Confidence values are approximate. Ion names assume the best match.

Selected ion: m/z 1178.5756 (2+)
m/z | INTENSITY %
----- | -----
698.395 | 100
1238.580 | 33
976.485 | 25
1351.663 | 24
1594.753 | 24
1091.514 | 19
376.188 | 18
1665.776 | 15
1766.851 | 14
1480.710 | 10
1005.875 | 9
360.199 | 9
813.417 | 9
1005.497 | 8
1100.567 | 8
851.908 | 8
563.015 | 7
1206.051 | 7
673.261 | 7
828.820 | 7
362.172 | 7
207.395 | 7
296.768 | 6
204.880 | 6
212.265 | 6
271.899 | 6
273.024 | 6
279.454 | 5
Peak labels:
360.20,y3
376.19,b3
698.40,y6
813.42,y7
976.49,y8
1005.50,b9
1091.51,y9
1100.57,b10-H2O
1238.58,y10
1351.66,y11
1480.71,y12
1594.75,y13
1665.78,y14
1766.85,y15
Call: LFDLTTANELFDYDPLQQGR - 99%
Chemical formula: C106H158N26O35 | Monoisotopic mass: 2355.1383 Da | Precursor error: -0.7 ppm | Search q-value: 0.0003 | Protein match: ADP-ribosylation factor guanine nucleotide-exchange factor SEC7 (SEC7, P11075) | Position in protein: 1690-1709 | Measured neutral mass: 2355.137 Da | Residues the ladder does not order: L1-D3, L4-T5, P15-Q17, Q18-R20

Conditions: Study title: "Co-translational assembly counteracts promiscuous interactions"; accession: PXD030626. Species sampled: Saccharomyces cerevisiae. Experimental condition: material: affinity pull-down eluate. Protease: trypsin. Measured on Orbitrap Fusion Lumos. The software merged each recognised isotope cluster into one peak at charge 1.